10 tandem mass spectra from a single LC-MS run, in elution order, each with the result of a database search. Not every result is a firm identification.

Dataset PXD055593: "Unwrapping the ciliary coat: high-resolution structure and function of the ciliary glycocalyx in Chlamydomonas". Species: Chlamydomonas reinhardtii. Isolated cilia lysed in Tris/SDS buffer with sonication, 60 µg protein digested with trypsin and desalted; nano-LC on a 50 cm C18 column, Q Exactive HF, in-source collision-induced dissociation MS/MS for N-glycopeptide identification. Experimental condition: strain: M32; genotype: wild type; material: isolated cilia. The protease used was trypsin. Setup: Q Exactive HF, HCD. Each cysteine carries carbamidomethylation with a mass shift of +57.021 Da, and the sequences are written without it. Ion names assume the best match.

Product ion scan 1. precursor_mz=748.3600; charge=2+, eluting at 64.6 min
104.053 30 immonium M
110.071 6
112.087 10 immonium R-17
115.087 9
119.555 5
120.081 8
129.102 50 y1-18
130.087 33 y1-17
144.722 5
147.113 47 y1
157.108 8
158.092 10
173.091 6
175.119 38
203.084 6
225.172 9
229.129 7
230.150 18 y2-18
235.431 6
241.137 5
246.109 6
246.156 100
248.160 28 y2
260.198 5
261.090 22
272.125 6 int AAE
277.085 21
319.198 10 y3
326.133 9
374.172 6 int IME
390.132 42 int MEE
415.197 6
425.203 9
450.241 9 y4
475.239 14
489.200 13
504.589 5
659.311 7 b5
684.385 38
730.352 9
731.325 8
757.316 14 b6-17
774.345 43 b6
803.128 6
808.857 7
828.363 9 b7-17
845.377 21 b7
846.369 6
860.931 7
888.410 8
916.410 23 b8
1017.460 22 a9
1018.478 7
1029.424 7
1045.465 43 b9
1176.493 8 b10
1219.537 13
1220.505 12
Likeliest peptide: RIMEEDAAEMATK selected as M+1
Probability correct: 0.99
Explained intensity: 51% | Backbone bonds with an ion: 8 of 12 | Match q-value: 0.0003 | Protein match: Meiosis-specific nuclear structural protein 1 (CHLRE_17g737100v5, A0A2K3CRG7)

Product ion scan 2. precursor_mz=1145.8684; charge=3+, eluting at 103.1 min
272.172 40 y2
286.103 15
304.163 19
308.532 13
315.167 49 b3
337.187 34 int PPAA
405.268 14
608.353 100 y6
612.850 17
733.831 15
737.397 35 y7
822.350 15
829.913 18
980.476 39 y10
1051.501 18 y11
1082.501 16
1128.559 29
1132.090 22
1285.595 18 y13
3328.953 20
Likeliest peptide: SQVVQNQPHDEEVNLSESESFAGADEPPAAPR selected as M+1
Probability correct: 0.45
Lower-ranked matches: SQVVQNQPHDEEVN[Deamidated]LSESESFAGADEPPAAPR 0.05; SQVVQN[Deamidated]QPHDEEVNLSESESFAGADEPPAAPR 0.05
Either deamidation, or the instrument picked a heavier isotope.

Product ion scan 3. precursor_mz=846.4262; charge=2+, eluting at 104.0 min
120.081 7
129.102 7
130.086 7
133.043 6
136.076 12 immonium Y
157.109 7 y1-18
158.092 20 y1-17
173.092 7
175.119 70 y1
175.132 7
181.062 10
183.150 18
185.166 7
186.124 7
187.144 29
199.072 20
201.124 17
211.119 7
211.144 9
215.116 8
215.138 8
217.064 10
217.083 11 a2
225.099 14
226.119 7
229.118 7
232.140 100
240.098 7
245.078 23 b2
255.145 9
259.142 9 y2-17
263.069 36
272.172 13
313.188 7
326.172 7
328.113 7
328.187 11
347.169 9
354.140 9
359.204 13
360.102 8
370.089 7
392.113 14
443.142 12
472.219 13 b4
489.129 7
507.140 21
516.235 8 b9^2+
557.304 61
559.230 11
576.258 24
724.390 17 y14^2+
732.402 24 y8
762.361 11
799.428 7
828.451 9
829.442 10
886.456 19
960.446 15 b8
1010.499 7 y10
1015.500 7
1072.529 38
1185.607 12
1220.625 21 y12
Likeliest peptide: DEARPLYDAATAAATR
Probability correct: 0.80

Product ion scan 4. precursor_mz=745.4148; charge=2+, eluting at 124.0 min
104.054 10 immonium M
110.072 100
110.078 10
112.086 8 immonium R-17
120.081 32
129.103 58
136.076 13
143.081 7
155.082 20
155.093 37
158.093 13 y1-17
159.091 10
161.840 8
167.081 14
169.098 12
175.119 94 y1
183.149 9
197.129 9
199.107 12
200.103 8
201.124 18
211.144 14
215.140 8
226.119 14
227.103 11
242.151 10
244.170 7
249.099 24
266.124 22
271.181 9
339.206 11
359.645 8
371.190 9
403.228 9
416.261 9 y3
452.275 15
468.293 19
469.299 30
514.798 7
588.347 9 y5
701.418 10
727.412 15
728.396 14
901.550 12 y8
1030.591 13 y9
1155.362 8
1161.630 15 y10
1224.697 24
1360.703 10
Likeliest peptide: KAQMESLLTALQR selected as M+1
Probability correct: 0.95
Explained intensity: 21% | Backbone bonds with an ion: 6 of 12 | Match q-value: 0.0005 | Protein match: Central pair complex 1 (CPC1, Q6J4H1)

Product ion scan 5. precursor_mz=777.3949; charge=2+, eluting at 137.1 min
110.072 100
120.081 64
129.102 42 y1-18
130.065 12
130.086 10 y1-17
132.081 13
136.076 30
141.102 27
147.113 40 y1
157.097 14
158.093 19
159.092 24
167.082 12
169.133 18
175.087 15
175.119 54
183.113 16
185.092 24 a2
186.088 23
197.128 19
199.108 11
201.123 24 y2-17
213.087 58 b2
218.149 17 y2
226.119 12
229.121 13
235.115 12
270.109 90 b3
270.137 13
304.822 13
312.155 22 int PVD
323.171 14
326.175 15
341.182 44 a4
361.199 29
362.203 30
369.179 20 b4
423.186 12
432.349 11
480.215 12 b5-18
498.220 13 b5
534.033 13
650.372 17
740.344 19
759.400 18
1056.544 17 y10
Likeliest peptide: PDGVEPVDVEAEVAK
Probability correct: 0.90
Precursor mass error: +8.5 ppm | Explained intensity: 38% | Backbone bonds with an ion: 6 of 14 | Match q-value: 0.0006 | Protein match: Flagellar radial spoke protein 3 (RSP3, P12759)

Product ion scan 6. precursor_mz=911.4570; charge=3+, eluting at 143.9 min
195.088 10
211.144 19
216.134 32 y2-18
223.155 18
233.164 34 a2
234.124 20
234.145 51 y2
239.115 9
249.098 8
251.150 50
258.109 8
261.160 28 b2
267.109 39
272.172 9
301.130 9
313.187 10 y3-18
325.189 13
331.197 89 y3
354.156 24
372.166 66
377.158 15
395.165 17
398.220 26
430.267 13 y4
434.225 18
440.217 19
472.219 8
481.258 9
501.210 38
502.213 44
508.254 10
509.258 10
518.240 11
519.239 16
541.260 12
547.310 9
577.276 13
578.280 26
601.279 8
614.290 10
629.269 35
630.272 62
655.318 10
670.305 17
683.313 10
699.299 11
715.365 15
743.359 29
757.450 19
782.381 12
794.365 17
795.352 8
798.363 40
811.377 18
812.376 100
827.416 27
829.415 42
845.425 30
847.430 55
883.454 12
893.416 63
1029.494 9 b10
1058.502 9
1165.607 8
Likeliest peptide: LFLHGGM[Oxidation]DAASKPLN[Deamidated]DGWLFDVPSK
Probability correct: 0.30
Lower-ranked matches: LFLHGGM[Oxidation]DAASKPLNDGWLFDVPSK selected as M+1 0.25
Either deamidation, or the instrument picked a heavier isotope.

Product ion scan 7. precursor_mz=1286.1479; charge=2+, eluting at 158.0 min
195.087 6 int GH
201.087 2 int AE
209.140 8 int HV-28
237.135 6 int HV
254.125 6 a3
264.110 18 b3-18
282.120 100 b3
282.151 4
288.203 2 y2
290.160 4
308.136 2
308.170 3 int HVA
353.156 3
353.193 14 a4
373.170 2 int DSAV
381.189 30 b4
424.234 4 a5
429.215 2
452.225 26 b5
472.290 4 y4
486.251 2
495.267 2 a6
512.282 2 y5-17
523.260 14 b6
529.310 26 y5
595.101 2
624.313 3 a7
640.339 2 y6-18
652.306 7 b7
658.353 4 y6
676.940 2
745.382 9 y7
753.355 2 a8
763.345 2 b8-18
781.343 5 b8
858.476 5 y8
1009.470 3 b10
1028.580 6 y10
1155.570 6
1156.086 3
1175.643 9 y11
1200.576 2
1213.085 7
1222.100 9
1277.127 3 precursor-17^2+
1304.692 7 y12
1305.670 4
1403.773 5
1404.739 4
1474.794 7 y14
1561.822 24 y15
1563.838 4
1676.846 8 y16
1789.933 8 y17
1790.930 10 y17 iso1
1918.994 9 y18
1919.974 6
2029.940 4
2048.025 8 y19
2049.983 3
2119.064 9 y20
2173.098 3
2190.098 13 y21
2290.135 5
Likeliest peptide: SGHVAAEELDSAVEFGLLSEGPSLR selected as M+1
Probability correct: 0.99
Explained intensity: 83% | Backbone bonds with an ion: 18 of 24 | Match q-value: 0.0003

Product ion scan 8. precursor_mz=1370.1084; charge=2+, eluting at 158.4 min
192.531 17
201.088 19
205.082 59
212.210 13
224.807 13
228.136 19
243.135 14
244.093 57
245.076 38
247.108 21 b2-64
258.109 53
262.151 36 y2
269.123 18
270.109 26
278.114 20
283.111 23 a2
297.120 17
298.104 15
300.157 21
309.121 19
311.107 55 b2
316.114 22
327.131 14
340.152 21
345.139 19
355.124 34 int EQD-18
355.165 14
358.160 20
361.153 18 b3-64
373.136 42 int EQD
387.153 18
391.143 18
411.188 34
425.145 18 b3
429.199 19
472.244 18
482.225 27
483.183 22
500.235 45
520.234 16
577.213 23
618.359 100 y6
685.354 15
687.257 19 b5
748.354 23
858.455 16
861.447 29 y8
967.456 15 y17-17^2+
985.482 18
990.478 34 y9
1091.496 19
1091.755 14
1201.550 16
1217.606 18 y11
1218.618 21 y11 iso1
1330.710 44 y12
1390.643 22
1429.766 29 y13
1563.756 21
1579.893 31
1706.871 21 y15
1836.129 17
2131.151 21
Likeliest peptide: M[Oxidation]YNFDTEDNYVLNLEQDSGLVSR selected as M+1
Probability correct: 0.70
Lower-ranked matches: M[Oxidation]YNFDTEDN[Deamidated]YVLNLEQDSGLVSR 0.10; M[Oxidation]YN[Deamidated]FDTEDNYVLNLEQDSGLVSR 0.05
Either deamidation, or the instrument picked a heavier isotope.

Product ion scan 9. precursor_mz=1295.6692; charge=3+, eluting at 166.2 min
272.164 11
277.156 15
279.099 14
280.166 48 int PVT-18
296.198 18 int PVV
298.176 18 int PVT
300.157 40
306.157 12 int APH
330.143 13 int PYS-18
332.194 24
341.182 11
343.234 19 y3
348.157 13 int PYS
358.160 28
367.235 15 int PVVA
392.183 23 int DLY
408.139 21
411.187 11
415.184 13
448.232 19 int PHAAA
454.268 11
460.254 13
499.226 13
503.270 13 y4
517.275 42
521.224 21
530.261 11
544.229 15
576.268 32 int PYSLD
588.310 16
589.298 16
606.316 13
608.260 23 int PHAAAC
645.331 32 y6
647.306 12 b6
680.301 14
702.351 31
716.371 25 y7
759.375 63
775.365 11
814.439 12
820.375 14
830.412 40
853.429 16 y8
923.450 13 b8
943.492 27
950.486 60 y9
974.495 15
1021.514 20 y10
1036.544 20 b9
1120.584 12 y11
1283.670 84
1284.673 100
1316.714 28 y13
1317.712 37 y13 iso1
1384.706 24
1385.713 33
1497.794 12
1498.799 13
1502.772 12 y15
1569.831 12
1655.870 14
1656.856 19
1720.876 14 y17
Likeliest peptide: APYSLDLYITNQEEEPVTVAFGEPVVAPHAAACPVK selected as M+2
Probability correct: 0.80
Lower-ranked matches: APYSLDLYITN[Deamidated]QEEEPVTVAFGEPVVAPHAAACPVK selected as M+1 0.10
Either deamidation, or the instrument picked a heavier isotope.
Protein match: Calponin-homology (CH) domain-containing protein (CHLRE_17g704300v5, A0A2K3CP55)

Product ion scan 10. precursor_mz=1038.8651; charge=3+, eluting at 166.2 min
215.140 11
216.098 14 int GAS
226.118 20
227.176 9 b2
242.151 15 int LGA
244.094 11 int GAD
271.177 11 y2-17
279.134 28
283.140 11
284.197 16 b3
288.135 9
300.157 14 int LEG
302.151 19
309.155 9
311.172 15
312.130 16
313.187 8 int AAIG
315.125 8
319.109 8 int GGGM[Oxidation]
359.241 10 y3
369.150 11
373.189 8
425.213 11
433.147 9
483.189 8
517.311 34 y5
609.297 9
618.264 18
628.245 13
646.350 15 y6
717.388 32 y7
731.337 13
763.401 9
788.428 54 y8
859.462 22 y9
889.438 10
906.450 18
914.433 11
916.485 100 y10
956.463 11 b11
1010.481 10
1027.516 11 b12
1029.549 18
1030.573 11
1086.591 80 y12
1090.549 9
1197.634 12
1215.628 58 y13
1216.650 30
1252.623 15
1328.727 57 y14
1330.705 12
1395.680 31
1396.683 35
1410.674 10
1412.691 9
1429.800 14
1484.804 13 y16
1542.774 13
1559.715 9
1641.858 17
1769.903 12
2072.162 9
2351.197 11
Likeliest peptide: LLGASAGADEAAIGGGGM[Oxidation]GGGVLEGLGAAAESAALR selected as M+1
Probability correct: 0.90
Explained intensity: 51% | Backbone bonds with an ion: 15 of 35 | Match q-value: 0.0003